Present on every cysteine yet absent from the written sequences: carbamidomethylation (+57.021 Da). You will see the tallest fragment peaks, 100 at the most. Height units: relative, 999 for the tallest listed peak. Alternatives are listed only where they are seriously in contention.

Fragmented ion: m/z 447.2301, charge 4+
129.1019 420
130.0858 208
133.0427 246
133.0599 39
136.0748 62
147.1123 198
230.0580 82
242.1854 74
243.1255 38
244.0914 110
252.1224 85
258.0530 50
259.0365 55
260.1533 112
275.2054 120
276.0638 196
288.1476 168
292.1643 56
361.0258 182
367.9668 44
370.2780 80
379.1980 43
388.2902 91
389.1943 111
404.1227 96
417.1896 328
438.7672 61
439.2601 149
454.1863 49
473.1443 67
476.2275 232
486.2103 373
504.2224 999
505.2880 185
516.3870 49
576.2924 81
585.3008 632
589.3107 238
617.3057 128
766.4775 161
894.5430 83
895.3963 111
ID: RMESLCDQSYKLKK
Probability correct: 99%
Could also be: -
PTMs: only the fixed ones | Molecular formula: C75H128N22O24S2 | Calculated monoisotopic mass: 1784.8913 Da | Mass error: -0.0 ppm | Share of listed intensity explained: 88% | Cleavages seen: 11 of 13
Fragment annotation:
129.1019 → y1-H2O
130.0858 → y1-NH3
133.0427 → imm. C(cam)
136.0748 → imm. Y
147.1123 → y1
242.1854 → int(KL)
244.0914 → int(DQ)
260.1533 → a2
275.2054 → y2
276.0638 → int(CD)
288.1476 → b2
292.1643 → int(YK)
370.2780 → y3-H2O
379.1980 → int(SYK)
388.2902 → y3
389.1943 → a3
404.1227 → int(CDQ)
417.1896 → b3
438.7672 → y7-H2O 2+
439.2601 → y7-NH3 2+
476.2275 → a4
486.2103 → b4-H2O
504.2224 → b4
505.2880 → y8 2+
516.3870 → y4
576.2924 → y9-H2O 2+
585.3008 → y9 2+
589.3107 → a5
617.3057 → b5
766.4775 → y6
894.5430 → y7

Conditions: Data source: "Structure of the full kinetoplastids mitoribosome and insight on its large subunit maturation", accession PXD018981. The study covers Leishmania tarentolae and Trypanosoma cruzi cruzi. MS used: Q Exactive.